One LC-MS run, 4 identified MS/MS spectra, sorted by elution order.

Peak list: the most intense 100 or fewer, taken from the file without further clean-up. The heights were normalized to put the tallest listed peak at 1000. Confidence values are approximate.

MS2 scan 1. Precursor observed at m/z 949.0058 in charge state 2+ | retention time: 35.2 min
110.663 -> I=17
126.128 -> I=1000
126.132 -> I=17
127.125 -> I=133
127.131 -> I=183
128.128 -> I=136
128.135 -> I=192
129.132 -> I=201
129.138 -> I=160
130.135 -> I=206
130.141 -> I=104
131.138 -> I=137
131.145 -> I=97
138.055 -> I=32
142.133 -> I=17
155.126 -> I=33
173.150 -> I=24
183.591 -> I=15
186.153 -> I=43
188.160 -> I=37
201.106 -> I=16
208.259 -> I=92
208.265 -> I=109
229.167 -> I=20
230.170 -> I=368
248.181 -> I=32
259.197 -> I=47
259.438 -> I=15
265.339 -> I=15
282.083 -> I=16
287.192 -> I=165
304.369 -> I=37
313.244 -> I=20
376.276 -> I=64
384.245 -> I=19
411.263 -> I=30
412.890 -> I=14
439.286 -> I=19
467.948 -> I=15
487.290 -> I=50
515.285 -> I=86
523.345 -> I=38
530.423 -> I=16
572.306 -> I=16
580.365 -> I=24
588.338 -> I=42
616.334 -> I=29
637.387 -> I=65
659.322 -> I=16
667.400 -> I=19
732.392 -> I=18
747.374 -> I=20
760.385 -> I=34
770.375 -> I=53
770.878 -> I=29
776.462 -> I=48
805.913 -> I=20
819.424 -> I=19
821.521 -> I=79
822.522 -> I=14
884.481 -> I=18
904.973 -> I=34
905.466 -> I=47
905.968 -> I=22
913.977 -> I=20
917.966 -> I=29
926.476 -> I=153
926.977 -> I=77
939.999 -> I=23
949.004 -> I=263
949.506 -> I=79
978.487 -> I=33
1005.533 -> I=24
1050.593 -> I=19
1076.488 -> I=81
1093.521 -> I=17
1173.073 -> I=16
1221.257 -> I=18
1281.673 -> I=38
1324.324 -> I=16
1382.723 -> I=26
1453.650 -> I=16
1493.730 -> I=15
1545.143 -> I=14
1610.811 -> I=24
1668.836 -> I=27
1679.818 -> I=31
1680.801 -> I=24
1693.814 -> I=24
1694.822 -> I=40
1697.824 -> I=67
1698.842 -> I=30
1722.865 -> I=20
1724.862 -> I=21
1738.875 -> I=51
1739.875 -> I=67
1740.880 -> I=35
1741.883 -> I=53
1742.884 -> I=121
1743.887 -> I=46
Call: [TMT6plex]-GPMTGSSGGDR[Dimethyl]GGFK[TMT6plex]
Est. probability: 0.90
Other possibilities: none
Share of listed intensity explained: 67%
Peak assignments:
m/z 376.28: y1 +K[TMT6plex]
m/z 523.35: y2 +F
m/z 580.37: y3 +G
m/z 637.39: y4 +G
m/z 821.52: y5 +R[Dimethyl]
m/z 1050.59: y8 +GGD
m/z 1281.67: y11 +GSS
m/z 1382.72: y12 +T
m/z 1610.81: y14 +PM
m/z 805.91: y14^2
m/z 287.19: b1 +[TMT6plex]-G
m/z 384.25: b2 +P
m/z 515.29: b3 +M
m/z 616.33: b4 +T
m/z 760.39: b6 +GS
m/z 1076.49: b10
m/z 659.32: b12^2 +R[Dimethyl]G
m/z 259.20: a1
m/z 487.29: a3
m/z 588.34: a4
m/z 732.39: a6
m/z 940.00: parent-H2O^2
m/z 949.00: parent^2
m/z 230.17: tag ion
m/z 126.13: tag reporter
m/z 126.13: tag reporter
m/z 127.13: tag reporter
m/z 127.13: tag reporter
m/z 128.13: tag reporter
m/z 128.14: tag reporter
m/z 129.13: tag reporter
m/z 129.14: tag reporter
m/z 130.14: tag reporter
m/z 130.14: tag reporter
m/z 131.14: tag reporter
m/z 131.15: tag reporter
m/z 822.52: y5+i
m/z 949.51: parent^2+i

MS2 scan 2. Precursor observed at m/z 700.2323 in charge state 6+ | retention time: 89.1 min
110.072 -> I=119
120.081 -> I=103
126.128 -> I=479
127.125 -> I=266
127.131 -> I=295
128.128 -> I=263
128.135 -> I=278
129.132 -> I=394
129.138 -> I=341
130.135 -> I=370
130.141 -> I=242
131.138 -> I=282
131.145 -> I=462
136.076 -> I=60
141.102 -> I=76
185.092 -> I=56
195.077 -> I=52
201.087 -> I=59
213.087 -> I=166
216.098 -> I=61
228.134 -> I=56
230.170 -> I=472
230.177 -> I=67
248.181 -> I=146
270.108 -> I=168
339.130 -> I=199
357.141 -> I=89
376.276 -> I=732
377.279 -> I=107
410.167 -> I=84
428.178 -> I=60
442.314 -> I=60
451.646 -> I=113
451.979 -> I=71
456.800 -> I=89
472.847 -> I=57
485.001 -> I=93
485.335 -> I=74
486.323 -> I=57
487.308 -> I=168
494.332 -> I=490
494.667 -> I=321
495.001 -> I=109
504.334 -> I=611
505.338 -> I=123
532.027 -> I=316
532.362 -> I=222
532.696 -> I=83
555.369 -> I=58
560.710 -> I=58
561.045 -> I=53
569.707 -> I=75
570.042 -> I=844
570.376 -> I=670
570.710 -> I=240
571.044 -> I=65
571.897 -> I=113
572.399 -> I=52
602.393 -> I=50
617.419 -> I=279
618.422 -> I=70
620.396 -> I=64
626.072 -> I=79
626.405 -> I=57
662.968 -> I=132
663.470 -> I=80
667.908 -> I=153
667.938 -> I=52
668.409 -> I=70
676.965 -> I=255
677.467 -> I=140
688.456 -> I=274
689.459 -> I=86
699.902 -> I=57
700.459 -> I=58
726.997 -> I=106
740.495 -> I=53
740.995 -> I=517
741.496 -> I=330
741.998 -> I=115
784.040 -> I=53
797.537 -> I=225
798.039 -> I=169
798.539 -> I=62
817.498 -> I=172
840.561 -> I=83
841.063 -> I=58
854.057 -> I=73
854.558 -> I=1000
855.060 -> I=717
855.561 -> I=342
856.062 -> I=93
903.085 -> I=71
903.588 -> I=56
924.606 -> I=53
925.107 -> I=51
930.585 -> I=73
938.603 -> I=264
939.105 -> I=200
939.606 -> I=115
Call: [TMT6plex]-K[TMT6plex]K[TMT6plex]PTPIQLNPAPDGSAVN[Deamidated]GTSSAETNLEALQK[TMT6plex] as its M+2 isotope
Est. probability: 0.90
Other possibilities: none
Share of listed intensity explained: 86%
Peak assignments:
m/z 376.28: y1 +K[TMT6plex]
m/z 504.33: y2 +Q
m/z 617.42: y3 +L
m/z 688.46: y4 +A
m/z 817.50: y5 +E
m/z 930.59: y6 +L
m/z 472.85: b2^2 +[TMT6plex]-K[TMT6plex]K[TMT6plex]
m/z 571.90: b4^2 +PT
m/z 676.97: b6^2 +PI
m/z 451.65: b6^3
m/z 741.00: b7^2 +Q
m/z 494.33: b7^3
m/z 797.54: b8^2 +L
m/z 532.03: b8^3
m/z 854.56: b9^2 +N
m/z 570.04: b9^3
m/z 903.09: b10^2 +P
m/z 602.39: b10^3
m/z 938.60: b11^2 +A
m/z 626.07: b11^3
m/z 486.32: y2-H2O
m/z 487.31: y2-NH3
m/z 185.09: int(PD-CO)
m/z 201.09: int(AE)
m/z 213.09: int(PD)
m/z 216.10: int(TN)
m/z 228.13: int(LN)
m/z 270.11: int(PDG)
m/z 357.14: int(PDGS)
m/z 428.18: int(PDGSA)
m/z 230.17: tag ion
m/z 126.13: tag reporter
m/z 127.13: tag reporter
m/z 127.13: tag reporter
m/z 128.13: tag reporter
m/z 128.14: tag reporter
m/z 129.13: tag reporter
m/z 129.14: tag reporter
m/z 130.14: tag reporter
m/z 130.14: tag reporter
m/z 131.14: tag reporter
m/z 131.15: tag reporter
m/z 377.28: y1+i
m/z 451.98: b6^3+i
m/z 494.67: b7^3+i
m/z 495.00: b7^3+2i
m/z 505.34: y2+i
m/z 532.36: b8^3+i
m/z 532.70: b8^3+2i
m/z 570.38: b9^3+i
m/z 570.71: b9^3+2i
m/z 571.04: b9^3+3i
m/z 572.40: b4^2+i
m/z 618.42: y3+i
m/z 626.41: b11^3+i
m/z 677.47: b6^2+i
m/z 689.46: y4+i
m/z 741.50: b7^2+i
m/z 742.00: b7^2+2i
m/z 798.04: b8^2+i
m/z 798.54: b8^2+2i
m/z 855.06: b9^2+i
m/z 855.56: b9^2+2i
m/z 856.06: b9^2+3i
m/z 903.59: b10^2+i
m/z 939.11: b11^2+i
m/z 939.61: b11^2+2i

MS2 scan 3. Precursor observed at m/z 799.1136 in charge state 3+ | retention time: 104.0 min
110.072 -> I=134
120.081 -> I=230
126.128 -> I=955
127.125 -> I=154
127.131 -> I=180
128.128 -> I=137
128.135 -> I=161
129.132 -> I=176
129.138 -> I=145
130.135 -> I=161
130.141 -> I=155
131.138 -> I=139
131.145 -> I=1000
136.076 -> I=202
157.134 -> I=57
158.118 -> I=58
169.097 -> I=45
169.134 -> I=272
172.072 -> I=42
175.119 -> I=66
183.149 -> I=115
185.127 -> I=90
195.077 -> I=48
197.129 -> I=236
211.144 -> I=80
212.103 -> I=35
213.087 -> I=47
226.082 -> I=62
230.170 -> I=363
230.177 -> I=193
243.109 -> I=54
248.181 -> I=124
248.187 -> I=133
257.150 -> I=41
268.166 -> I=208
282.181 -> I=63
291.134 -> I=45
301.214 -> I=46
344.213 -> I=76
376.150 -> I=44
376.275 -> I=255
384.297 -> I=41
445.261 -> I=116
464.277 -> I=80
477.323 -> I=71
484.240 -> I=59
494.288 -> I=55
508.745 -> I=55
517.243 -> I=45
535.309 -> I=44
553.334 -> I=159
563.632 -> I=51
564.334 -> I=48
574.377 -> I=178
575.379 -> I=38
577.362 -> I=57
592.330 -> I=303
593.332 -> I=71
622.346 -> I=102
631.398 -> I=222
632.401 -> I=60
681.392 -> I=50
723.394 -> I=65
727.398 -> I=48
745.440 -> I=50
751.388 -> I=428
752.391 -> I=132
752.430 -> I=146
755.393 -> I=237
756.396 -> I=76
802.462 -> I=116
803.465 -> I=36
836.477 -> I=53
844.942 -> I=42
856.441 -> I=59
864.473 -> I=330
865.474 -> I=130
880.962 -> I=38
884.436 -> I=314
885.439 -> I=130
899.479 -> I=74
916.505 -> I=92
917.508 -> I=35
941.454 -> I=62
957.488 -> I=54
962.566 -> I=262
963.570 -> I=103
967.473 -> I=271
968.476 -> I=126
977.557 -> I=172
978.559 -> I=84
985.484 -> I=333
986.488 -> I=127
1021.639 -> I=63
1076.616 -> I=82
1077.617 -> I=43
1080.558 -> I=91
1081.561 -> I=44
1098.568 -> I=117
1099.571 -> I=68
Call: [TMT6plex]-NTFYETLPVAINGNGPTK[TMT6plex] as its M+1 isotope
Est. probability: 0.90
Other possibilities: none
Share of listed intensity explained: 62%
Peak assignments:
m/z 376.28: y1 +K[TMT6plex]
m/z 477.32: y2 +T
m/z 574.38: y3 +P
m/z 631.40: y4 +G
m/z 745.44: y5 +N
m/z 802.46: y6 +G
m/z 916.51: y7 +N
m/z 344.21: b1 +[TMT6plex]-N
m/z 445.26: b2 +T
m/z 592.33: b3 +F
m/z 755.39: b4 +Y
m/z 884.44: b5 +E
m/z 985.48: b6 +T
m/z 1098.57: b7 +L
m/z 899.48: y7-NH3
m/z 967.47: b6-H2O
m/z 1080.56: b7-H2O
m/z 564.33: a3
m/z 727.40: a4
m/z 856.44: a5
m/z 957.49: a6
m/z 268.17: int(PVA)
m/z 120.08: immonium F
m/z 136.08: immonium Y
m/z 230.17: tag ion
m/z 126.13: tag reporter
m/z 127.13: tag reporter
m/z 127.13: tag reporter
m/z 128.13: tag reporter
m/z 128.14: tag reporter
m/z 129.13: tag reporter
m/z 129.14: tag reporter
m/z 130.14: tag reporter
m/z 130.14: tag reporter
m/z 131.14: tag reporter
m/z 131.15: tag reporter
m/z 575.38: y3+i
m/z 593.33: b3+i
m/z 632.40: y4+i
m/z 756.40: b4+i
m/z 803.47: y6+i
m/z 885.44: b5+i
m/z 917.51: y7+i
m/z 968.48: b6-H2O+i
m/z 986.49: b6+i
m/z 1081.56: b7-H2O+i
m/z 1099.57: b7+i

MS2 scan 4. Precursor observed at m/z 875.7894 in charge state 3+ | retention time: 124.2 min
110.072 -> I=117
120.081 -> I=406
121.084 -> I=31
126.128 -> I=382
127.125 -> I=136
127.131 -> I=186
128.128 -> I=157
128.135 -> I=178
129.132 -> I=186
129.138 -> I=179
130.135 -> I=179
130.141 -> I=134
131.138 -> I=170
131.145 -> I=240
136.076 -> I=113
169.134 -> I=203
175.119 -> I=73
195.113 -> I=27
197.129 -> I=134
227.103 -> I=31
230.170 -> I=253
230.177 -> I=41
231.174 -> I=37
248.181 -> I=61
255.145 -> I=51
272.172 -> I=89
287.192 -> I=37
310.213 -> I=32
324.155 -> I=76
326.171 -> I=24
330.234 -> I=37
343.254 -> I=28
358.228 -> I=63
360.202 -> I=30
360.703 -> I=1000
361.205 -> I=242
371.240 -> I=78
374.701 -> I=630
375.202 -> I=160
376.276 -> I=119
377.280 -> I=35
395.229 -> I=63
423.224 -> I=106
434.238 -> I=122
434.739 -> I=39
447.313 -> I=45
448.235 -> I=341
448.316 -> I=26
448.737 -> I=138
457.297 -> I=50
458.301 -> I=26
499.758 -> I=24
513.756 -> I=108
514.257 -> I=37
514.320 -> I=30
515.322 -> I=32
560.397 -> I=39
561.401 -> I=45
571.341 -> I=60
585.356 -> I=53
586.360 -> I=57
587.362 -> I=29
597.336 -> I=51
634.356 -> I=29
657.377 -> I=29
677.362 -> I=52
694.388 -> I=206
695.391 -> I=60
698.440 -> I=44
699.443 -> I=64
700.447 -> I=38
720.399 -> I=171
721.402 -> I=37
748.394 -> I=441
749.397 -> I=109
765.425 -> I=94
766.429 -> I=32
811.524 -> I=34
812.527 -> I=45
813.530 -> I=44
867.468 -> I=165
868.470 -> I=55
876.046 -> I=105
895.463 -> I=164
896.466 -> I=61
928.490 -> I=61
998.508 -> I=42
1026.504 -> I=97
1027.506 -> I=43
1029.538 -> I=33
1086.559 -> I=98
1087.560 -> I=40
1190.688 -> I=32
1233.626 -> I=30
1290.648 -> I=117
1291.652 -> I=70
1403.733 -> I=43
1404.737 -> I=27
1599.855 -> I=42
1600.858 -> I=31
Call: [TMT6plex]-LND[Dehydrated]GHFMPVLGFGTYAPPEVPR
Est. probability: 0.85
Other possibilities: something unlisted, probability 0.15
Share of listed intensity explained: 74%
Peak assignments:
m/z 175.12: y1 +R
m/z 272.17: y2 +P
m/z 371.24: y3 +V
m/z 597.34: y5 +PE
m/z 694.39: y6 +P
m/z 765.43: y7 +A
m/z 928.49: y8 +Y
m/z 1029.54: y9 +T
m/z 1086.56: y10 +G
m/z 1233.63: y11 +F
m/z 1290.65: y12 +G
m/z 1403.73: y13 +L
m/z 1599.86: y15 +PV
m/z 343.25: b1 +[TMT6plex]-L
m/z 457.30: b2 +N
m/z 748.39: b5 +D[Dehydrated]GH
m/z 374.70: b5^2
m/z 895.46: b6 +F
m/z 448.24: b6^2
m/z 1026.50: b7 +M
m/z 513.76: b7^2
m/z 255.15: y2-NH3
m/z 677.36: y6-NH3
m/z 720.40: a5
m/z 867.47: a6
m/z 998.51: a7
m/z 169.13: int(PV-CO)
m/z 195.11: int(PP)
m/z 197.13: int(PV)
m/z 227.10: int(PE)
m/z 310.21: int(PVL)
m/z 324.16: int(PPE)
m/z 326.17: int(PEV)
m/z 375.20: int(LGFG)
m/z 423.22: int(PPEV)
m/z 110.07: immonium H
m/z 120.08: immonium F
m/z 136.08: immonium Y
m/z 230.17: tag ion
m/z 126.13: tag reporter
m/z 127.13: tag reporter
m/z 127.13: tag reporter
m/z 128.13: tag reporter
m/z 128.14: tag reporter
m/z 129.13: tag reporter
m/z 129.14: tag reporter
m/z 130.14: tag reporter
m/z 130.14: tag reporter
m/z 131.14: tag reporter
m/z 131.15: tag reporter
m/z 121.08: immonium F+i
m/z 231.17: tag ion+i
m/z 448.74: b6^2+i
m/z 458.30: b2+i
m/z 514.26: b7^2+i
m/z 695.39: y6+i
m/z 721.40: a5+i
m/z 749.40: b5+i
m/z 766.43: y7+i
m/z 868.47: a6+i
m/z 896.47: b6+i
m/z 1027.51: b7+i
m/z 1087.56: y10+i
m/z 1291.65: y12+i
m/z 1404.74: y13+i
m/z 1600.86: y15+i

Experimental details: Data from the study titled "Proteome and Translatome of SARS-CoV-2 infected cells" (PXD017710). The sample was obtained from Homo sapiens. Sample details: run type: fraction series; material: cells; fraction: 6. Proteins were digested with trypsin. Instrument used: Q Exactive HF. Fragmentation used: HCD.